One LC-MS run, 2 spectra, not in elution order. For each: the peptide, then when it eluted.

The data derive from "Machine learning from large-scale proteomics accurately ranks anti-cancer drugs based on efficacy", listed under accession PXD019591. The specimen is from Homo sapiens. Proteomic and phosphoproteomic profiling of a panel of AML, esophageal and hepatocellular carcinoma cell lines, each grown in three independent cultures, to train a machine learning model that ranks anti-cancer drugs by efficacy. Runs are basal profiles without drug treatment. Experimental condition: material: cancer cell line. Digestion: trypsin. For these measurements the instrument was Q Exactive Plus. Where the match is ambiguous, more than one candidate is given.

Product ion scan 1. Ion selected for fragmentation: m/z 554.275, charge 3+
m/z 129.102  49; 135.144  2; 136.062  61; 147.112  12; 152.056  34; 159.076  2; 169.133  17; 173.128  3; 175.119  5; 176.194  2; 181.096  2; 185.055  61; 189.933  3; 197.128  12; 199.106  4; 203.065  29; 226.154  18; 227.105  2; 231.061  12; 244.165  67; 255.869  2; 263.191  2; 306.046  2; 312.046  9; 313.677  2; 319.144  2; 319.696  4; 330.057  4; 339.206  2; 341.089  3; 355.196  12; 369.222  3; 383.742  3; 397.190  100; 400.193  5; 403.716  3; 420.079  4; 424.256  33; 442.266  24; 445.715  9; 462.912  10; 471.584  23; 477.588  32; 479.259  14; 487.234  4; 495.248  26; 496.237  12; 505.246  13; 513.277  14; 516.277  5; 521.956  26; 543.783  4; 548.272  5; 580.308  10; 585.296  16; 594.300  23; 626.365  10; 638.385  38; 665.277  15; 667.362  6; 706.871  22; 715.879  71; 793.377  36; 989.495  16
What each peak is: 147.112 -> y1, 244.165 -> y2, 442.266 -> y4, 638.385 -> y6, 319.696 -> y6 2+, 383.742 -> y7 2+, 667.362 -> y11 2+, 715.879 -> y12 2+, 477.588 -> y12 3+, 231.061 -> b2, 129.102 -> y1-H2O, 226.154 -> y2-H2O, 424.256 -> y4-H2O, 706.871 -> y12-H2O 2+, 203.065 -> a2, 548.272 -> precursor-H2O 3+, 665.277 -> int(PY[Phospho]RPA), 793.377 -> int(PY[Phospho]RPAK)
Putative peptide: DDPY[Phospho]RPAKPVPTPK
Match confidence: high, 99%
Not ruled out: none found
Recorded at 28.0 min

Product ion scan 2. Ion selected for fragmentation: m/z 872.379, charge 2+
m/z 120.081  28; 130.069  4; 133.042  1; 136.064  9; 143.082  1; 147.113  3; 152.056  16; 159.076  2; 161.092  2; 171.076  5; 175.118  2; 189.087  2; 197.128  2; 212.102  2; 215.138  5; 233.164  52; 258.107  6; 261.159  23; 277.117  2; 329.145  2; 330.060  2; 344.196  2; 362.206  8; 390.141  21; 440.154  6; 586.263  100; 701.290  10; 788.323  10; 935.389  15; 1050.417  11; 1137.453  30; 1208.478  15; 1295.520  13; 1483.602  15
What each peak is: 147.113 -> y1, 390.141 -> y2, 586.263 -> y4, 701.290 -> y5, 788.323 -> y6, 935.389 -> y7, 1050.417 -> y8, 1137.453 -> y9, 1208.478 -> y10, 1295.520 -> y11, 1483.602 -> y13, 261.159 -> b2, 362.206 -> b3, 344.196 -> b3-H2O, 233.164 -> a2, 159.076 -> int(SA), 161.092 -> int(TS-CO), 171.076 -> int(TS-H2O), 189.087 -> int(TS), 197.128 -> int(PV), 215.138 -> int(IT), 440.154 -> int(PVY[Phospho]), 120.081 -> F immonium
Putative peptide: FITSSASDFSDPVY[Phospho]K
Match confidence: high, 99%
Not ruled out: none found
Recorded at 52.7 min